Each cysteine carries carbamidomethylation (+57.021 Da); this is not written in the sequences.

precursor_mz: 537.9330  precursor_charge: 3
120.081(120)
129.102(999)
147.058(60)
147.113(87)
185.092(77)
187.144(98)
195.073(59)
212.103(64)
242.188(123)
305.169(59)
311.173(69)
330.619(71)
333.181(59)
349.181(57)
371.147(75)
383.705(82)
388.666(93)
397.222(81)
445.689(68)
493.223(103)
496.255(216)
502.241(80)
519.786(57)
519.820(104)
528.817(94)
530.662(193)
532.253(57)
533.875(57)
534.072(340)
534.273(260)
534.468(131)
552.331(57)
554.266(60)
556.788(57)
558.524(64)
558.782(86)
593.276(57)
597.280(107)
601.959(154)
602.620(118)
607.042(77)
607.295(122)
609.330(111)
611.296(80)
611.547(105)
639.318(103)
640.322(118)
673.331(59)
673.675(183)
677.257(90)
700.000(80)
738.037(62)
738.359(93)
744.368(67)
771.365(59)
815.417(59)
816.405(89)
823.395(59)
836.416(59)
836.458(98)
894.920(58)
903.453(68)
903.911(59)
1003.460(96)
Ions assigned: 349.18: y3; 496.26: y4; 609.33: y5; 305.17: y5^2; 836.46: y7; 677.26: b6; 1003.46: b9; 212.10: b2-H2O; 532.25: p-NH3^3; 120.08: imm F
Sequence: QTDM[Oxidation]QGVNLLFSSR (prob. 0.90)
Precursor mass error: +3.0 ppm | Backbone bonds with an ion: 5 of 13 | Measured neutral mass: 1610.777 Da | Residues whose order the peaks leave open: Q1-G6, N8-L9, S12-R14

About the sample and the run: The digesting enzyme was trypsin.